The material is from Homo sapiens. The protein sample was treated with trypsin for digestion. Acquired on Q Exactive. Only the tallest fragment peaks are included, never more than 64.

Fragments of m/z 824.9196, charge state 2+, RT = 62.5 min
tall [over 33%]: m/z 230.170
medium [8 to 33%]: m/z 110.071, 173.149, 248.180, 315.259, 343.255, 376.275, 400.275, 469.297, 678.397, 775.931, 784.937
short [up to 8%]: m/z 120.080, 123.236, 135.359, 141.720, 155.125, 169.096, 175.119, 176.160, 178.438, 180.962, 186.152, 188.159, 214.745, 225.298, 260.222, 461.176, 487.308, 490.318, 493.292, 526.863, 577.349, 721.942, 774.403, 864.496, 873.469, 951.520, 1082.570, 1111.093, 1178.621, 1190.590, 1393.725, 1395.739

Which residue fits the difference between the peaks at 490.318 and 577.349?
The distance between the peaks is 87.031, which fits the residue mass of serine (S), 87.032.

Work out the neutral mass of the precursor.
With 1.00728 as the proton mass, (m/z − 1.00728) × 2 = 1647.825 Da.

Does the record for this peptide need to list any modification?
Yes. The peptide carries the following: a TMT 6/10/11-plex tag on the N-terminus, phosphorylation on S3 and a TMT 6/10/11-plex tag on K11.

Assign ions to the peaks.
376.275 [y1]; 490.318 [y2]; 577.349 [y3]; 678.397 [y4]; 864.496 [y6]; 951.520 [y7]; 1082.570 [y8]; 343.255 [b1]; 400.275 [b2]; 469.297 [b3-H3PO4]; 774.403 [b6-H3PO4]; 873.469 [b7-H3PO4]; 315.259 [a1]; 775.931 [parent-H3PO4++]; 230.170 [whole tag]

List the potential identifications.
(+229.16)-IGS(+79.97)MSSVTSNK(+229.16)
Probability correct: 0.95

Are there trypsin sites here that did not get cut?
Missed sites: 0.

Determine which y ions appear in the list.
y1, y2, y3, y4, y6, y7 and y8.

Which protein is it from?
Protein ITPRID2 (ITPRID2, P28290), residues 268 to 278.